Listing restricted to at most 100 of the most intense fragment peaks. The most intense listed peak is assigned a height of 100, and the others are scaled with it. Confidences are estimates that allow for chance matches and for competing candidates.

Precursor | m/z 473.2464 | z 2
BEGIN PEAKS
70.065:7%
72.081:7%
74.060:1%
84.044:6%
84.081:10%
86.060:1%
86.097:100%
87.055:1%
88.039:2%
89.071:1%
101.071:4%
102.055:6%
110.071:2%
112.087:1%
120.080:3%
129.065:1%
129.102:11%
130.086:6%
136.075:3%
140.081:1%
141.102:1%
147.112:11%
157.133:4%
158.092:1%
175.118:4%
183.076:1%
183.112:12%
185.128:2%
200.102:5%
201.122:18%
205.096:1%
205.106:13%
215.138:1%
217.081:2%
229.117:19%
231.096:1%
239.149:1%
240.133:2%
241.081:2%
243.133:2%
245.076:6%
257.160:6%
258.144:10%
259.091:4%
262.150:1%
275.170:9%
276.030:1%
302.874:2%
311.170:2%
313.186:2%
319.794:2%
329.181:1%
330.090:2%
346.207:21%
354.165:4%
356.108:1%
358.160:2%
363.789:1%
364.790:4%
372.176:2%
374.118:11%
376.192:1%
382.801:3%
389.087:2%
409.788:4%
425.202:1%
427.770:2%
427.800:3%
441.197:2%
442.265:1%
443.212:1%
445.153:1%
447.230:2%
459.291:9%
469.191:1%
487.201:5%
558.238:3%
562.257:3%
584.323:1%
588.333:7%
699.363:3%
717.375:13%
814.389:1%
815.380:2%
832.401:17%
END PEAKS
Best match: LDEEIAQK [confident, 99%]
Modifications: none
Molecular formula: C40H68N10O16
Matched intensity: 76%
Cleavages seen: 7 of 7
Protein match: Myosin-11 (Myh11, O08638)
Protein's organism: Mus musculus
Precursor neutral mass: 944.478 Da
Order not shown by the fragments: none
Assigned peaks:
147.112 → y1
275.170 → y2
346.207 → y3
459.291 → y4
588.333 → y5
717.375 → y6
832.401 → y7
229.117 → b2
358.160 → b3
487.201 → b4
129.102 → y1-H2O
130.086 → y1-NH3
257.160 → y2-H2O
258.144 → y2-NH3
329.181 → y3-NH3
442.265 → y4-NH3
699.363 → y6-H2O
814.389 → y7-H2O
815.380 → y7-NH3
469.191 → b4-H2O
201.122 → a2
157.133 → int(IA-CO)
185.128 → int(IA)
200.102 → int(AQ)
215.138 → int(EI-CO)
217.081 → int(DE-CO)
231.096 → int(EE-CO)
241.081 → int(EE-H2O)
243.133 → int(EI)
245.076 → int(DE)
259.091 → int(EE)
313.186 → int(IAQ)
354.165 → int(EEI-H2O)
356.108 → int(DEE-H2O)
372.176 → int(EEI)
374.118 → int(DEE)
443.212 → int(EEIA)
84.044 → imm. E-H2O
84.081 → imm. K-NH3
86.097 → imm. L/I
88.039 → imm. D
101.071 → imm. Q
102.055 → imm. E

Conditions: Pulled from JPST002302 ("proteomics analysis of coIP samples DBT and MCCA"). The sample is from Mus musculus. Heart lysates in RIPA buffer immunoprecipitated with anti-DBT, anti-MCCA or IgG on protein G beads; tryptic peptides analysed label-free by nanoLC C18 on Q Exactive HF, positive ESI, data-dependent acquisition. The sample: genotype: wild type; treatment: anti-DBT antibody pull-down. The enzyme used for digestion was trypsin. Fragmentation by HCD.